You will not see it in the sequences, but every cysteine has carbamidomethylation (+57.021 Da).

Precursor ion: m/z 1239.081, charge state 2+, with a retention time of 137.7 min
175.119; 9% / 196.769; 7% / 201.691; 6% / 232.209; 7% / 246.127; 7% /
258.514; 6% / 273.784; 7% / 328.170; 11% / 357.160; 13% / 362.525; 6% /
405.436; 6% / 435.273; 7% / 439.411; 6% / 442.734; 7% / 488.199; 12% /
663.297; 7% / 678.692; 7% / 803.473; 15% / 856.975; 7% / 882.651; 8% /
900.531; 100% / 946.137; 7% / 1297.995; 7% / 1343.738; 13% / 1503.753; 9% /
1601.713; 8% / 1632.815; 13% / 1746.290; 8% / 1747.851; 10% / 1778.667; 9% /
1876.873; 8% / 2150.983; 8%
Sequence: MPVCIEDECNSELPPASLLFR (almost certain, 99%)
Mods: only the fixed ones
Chemical formula: C106H169N27O35S3
Theoretical neutral mass: 2476.1437 Da
Matched intensity: 61%
Backbone bonds with an ion: 11 of 20
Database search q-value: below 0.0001
Protein match: Constitutive coactivator of PPAR-gamma-like protein 2 (fam120c, A0A8P4GN28)
Species: Dicentrarchus labrax
Annotated peaks: 900.531 (y_8); 803.473 (y_7); 1343.738 (y_12); 1632.815 (y_14); 357.160 (internal PVC); 488.199 (b_4); 328.170 (b_3); 1747.851 (y_15); 175.119 (y_1); 1503.753 (y_13); 1876.873 (y_16); 435.273 (y_3)

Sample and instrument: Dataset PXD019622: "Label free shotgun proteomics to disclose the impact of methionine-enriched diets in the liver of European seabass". Source species: Dicentrarchus labrax. Conditions of this sample: material: liver; time: 85 days of feeding. Proteins were digested with trypsin. The instrument used was Q Exactive.